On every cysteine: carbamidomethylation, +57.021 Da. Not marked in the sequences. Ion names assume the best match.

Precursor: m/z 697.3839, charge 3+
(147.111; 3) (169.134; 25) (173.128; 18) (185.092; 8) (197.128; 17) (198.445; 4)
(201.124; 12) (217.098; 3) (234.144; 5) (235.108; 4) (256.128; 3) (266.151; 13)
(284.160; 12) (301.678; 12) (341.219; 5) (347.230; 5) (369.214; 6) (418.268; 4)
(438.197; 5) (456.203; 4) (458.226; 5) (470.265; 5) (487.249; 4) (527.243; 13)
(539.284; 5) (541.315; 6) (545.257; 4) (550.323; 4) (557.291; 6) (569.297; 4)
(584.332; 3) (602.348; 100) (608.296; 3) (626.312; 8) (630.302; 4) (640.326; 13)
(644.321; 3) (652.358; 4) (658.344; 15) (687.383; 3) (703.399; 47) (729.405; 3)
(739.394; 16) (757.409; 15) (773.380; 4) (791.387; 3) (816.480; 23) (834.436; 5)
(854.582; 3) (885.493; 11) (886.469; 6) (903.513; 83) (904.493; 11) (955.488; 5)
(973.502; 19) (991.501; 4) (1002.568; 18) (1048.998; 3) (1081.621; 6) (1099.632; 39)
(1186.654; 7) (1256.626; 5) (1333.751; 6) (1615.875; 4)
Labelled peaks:
mz,ion
147.111,y1
169.134,internal PV-CO
173.128,a2
185.092,internal SP
197.128,internal PV
201.124,b2
217.098,internal FS-H2O
234.144,y2
235.108,internal FS
256.128,internal PSA
266.151,internal SPV-H2O
284.160,internal SPV
301.678,y6²⁺
347.230,y3
369.214,internal PSAL
418.268,y4
456.203,b5-H2O
541.315,y11-H2O²⁺
550.323,y11²⁺
569.297,b6-H2O
584.332,y6-H2O
602.348,y6
640.326,b7-H2O
658.344,b7
703.399,y7
739.394,b8-H2O
757.409,b8
816.480,y8
885.493,y9-H2O
886.469,b9-H2O
903.513,y9
904.493,b9
973.502,b10-H2O
991.501,b10
1002.568,y10
1081.621,y11-H2O
1099.632,y11
1186.654,y12
1333.751,y13
Candidate: LSN[+0.9840]GTLAVFSPVSLTPSALSK
How sure: 95%
Modified residues: deamidation on N3; Calculated monoisotopic mass: 2089.1307 Da; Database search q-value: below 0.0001; Protein: Beta-lactamase-like protein (SMACR_01340, A0A8S8ZW49); Residues: 148-168; Residues the ladder does not order: L1-S2, N3-A7, P16-S17

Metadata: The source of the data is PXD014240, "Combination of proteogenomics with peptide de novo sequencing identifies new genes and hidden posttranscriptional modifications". The sample was obtained from Sordaria macrospora. Sample details: strain: R19027 (wild type); genotype: wild type; genome: PRJNA391581; material: mycelium; time: 7 days; medium: BMM liquid medium; method: trypsin digestion, pH 8. enzyme=trypsin.